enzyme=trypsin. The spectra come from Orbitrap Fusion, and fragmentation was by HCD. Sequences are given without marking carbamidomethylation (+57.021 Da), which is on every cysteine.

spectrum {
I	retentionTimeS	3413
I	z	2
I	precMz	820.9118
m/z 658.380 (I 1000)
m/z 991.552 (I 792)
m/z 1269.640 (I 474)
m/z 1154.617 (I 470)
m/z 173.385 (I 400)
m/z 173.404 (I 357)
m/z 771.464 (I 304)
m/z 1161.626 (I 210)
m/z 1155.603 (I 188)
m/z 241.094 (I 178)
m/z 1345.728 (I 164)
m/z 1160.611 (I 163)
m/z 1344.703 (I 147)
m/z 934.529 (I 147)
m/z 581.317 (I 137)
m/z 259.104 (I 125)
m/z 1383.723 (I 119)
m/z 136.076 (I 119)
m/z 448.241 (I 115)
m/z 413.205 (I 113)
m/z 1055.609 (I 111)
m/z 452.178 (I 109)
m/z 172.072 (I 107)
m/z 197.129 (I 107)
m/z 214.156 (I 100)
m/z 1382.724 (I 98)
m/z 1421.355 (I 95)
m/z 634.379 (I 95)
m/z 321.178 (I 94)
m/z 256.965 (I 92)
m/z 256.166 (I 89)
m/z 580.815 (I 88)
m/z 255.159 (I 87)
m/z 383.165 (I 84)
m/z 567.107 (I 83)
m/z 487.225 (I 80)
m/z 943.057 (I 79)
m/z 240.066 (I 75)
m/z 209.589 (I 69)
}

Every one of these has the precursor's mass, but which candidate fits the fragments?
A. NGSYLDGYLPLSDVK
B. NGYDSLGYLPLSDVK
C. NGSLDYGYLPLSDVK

Answer: C
Matched b and y ions per candidate: 8 for A, 6 for B and 10 for C.

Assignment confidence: 99%
Fragment ions: y4 448.24, y6 658.38, y7 771.46, y8 934.53, y9 991.55, y10 1154.62, y11 1269.64, y12 1382.72, b2 172.07, b3 259.10, b3-H2O 241.09, internal PLSD 413.21, Imm-Y 136.08, y12 M+1 1383.72